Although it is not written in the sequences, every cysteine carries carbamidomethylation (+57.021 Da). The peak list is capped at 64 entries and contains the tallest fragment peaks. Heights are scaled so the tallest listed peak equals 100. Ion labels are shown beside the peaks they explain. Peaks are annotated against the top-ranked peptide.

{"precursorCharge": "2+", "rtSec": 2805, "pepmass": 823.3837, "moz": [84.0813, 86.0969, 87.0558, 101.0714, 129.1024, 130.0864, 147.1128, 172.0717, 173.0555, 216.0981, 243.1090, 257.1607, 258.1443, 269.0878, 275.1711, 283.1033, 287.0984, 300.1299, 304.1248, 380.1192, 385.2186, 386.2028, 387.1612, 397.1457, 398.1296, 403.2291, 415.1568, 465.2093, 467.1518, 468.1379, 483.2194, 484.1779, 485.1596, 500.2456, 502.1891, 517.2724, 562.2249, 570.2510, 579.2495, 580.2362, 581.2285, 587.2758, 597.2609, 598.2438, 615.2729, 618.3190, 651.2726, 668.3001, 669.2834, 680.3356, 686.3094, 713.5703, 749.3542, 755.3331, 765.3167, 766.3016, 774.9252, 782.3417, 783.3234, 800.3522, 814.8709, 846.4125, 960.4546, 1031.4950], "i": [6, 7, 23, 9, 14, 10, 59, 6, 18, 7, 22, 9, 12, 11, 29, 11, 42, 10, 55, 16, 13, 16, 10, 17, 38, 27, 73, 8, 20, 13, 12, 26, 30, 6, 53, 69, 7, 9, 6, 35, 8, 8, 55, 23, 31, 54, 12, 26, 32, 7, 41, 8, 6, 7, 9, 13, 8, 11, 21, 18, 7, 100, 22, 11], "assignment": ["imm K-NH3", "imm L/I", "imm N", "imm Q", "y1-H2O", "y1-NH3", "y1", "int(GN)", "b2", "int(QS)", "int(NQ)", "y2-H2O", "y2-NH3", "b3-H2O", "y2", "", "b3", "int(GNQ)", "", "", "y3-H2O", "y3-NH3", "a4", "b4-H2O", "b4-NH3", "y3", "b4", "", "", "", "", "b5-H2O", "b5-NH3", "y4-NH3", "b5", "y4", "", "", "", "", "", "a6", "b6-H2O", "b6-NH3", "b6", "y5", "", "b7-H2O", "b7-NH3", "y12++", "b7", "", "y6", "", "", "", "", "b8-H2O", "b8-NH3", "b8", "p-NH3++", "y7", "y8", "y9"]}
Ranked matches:
* DGNQSLANPMTNQQK: 99%
Calculated monoisotopic mass: 1644.7526 Da; Mass error: +0.2 ppm; Intensity explained: 82%; Backbone bonds with an ion: 13 of 14; Neutral mass: 1644.753 Da

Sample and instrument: Origin (species): Cryptococcus neoformans VNI. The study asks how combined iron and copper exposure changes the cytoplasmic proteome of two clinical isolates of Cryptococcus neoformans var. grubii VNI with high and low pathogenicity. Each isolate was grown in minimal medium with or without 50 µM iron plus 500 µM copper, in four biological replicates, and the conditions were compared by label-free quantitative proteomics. Recorded for this sample: strain: clinical isolate 2807 (VNI); material: cytoplasmic protein extract of yeast cells; medium: minimal medium. Protein digestion was performed with trypsin. Acquisition instrument: Q Exactive HF.